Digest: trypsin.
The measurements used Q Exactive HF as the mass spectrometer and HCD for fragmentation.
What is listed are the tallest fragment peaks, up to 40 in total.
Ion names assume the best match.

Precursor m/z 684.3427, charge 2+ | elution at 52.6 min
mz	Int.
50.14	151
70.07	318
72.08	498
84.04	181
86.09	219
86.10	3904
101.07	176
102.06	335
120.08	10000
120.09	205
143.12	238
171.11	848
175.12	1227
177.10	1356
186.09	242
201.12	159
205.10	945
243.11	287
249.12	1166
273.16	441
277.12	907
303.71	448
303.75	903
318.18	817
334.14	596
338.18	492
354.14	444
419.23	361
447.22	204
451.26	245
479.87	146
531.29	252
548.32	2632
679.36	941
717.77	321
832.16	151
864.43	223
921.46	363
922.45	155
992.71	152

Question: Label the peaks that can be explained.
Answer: {"y1 +R": 175.12, "y2 +Y": 338.18, "y3 +L": 451.26, "y4 +P": 548.32, "y5 +M": 679.36, "y7 +GQ": 864.43, "y8 +G": 921.46, "b2 +LG": 171.11, "b3 +F": 318.18, "b4 +E": 447.22, "y4-NH3": 531.29, "a2": 143.12, "a4": 419.23, "internal GF-CO": 177.10, "internal GQ": 186.09, "internal GF": 205.10, "internal GGQ": 243.11, "internal FE-CO": 249.12, "internal FE": 277.12, "internal GFE": 334.14, "imm P": 70.07, "imm E-H2O": 84.04, "imm L/I": 86.10, "imm Q": 101.07, "imm E": 102.06, "imm F": 120.08}

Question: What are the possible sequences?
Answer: LGFEGGQMPLYR - 99%

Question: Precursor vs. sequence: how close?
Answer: The calculated m/z comes out at 684.3425, for an error of +0.4 ppm.